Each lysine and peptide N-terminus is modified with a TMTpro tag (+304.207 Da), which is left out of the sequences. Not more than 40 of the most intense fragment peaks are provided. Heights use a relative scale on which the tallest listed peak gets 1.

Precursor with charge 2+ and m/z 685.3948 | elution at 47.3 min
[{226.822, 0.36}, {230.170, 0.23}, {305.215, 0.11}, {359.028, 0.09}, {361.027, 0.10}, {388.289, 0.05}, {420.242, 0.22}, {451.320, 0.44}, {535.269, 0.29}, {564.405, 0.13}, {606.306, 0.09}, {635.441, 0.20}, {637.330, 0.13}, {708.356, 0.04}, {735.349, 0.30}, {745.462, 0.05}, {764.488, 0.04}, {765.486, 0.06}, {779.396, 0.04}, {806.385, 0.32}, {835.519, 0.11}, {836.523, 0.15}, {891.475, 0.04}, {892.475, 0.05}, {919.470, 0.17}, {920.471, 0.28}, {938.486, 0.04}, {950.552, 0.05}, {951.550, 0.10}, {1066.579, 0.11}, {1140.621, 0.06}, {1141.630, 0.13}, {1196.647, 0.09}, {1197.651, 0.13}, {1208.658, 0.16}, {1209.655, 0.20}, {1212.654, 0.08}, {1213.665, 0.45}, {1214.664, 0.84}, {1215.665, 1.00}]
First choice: DDAEALK
Confidence in the match: high, 99%
Other possibilities: none found
Mods: only the fixed ones
Error: +0.3 ppm
Share of listed intensity explained: 33%
Bond coverage: 6 of 6
Neutral mass: 1368.775 Da
Fragment annotation: 451.320: y1+, 564.405: y2+, 635.441: y3+, 764.488: y4+, 835.519: y5+, 950.552: y6+, 420.242: b1+, 535.269: b2+, 606.306: b3+, 735.349: b4+, 806.385: b5+, 919.470: b6+, 891.475: a6+, 305.215: tag ion

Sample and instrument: The digestion used trypsin. The experiment used Orbitrap Fusion Lumos as its mass spectrometer.